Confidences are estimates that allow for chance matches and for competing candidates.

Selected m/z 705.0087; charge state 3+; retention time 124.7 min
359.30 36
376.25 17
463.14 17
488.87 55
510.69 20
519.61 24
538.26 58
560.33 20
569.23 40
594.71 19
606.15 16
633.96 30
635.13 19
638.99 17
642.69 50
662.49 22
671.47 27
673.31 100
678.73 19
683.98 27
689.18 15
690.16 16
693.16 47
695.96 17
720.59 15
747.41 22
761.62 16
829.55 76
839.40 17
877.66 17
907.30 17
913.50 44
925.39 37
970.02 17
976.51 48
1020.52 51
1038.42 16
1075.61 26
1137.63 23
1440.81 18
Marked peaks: 359.30 y3, 488.87 y9++, 538.26 y10++, 560.33 b8-H2O++, 569.23 b8++, 594.71 y11++, 633.96 b9-H2O++, 642.69 b9++, 662.49 b10-H2O++, 671.47 b10++, 673.31 y6, 829.55 y8, 913.50 b15++, 925.39 b6, 970.02 b16++, 976.51 y9, 1020.52 b7-H2O, 1038.42 b7, 1075.61 y10, 1137.63 b8, 1440.81 b11
Candidate: (+229.16)-DVC(+47.98)DNTIVM(+15.99)GVNEAALR
Reliability: very weak

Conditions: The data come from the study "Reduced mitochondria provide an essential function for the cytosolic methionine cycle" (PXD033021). Material from Paratrimastix pyriformis was analysed. Recorded for this sample: material: cells; tmt channels: differential centrifugation subcellular fractions (LOPIT). The peptides result from digestion with trypsin. Data were collected with CID fragmentation on Orbitrap Fusion. Fragment tolerance: 0.5 m/z.